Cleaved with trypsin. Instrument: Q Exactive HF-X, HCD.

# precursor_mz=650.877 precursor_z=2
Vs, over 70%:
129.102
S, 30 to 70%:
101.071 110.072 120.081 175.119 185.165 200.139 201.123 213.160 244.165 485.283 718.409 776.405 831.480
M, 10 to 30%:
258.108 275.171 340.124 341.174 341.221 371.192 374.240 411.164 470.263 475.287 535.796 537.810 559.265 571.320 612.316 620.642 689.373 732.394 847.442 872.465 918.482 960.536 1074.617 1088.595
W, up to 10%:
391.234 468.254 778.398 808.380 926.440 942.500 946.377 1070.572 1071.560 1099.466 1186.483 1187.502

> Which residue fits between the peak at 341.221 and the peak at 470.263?
Subtraction gives 129.042, which matches the residue mass of glutamate (E) (129.043).

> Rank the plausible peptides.
VLQELGSVTVQK
Posterior probability: 0.99
Other possibilities: -

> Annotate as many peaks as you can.
275.17 -> y2+, 374.24 -> y3+, 475.29 -> y4+, 718.41 -> y7+, 960.54 -> y9+, 1088.60 -> y10+, 213.16 -> b2+, 341.22 -> b3+, 470.26 -> b4+, 129.10 -> y1-H2O+, 1071.56 -> y10-NH3+, 535.80 -> y10-H2O++, 185.17 -> a2+, 371.19 -> int(LQE), 101.07 -> immonium Q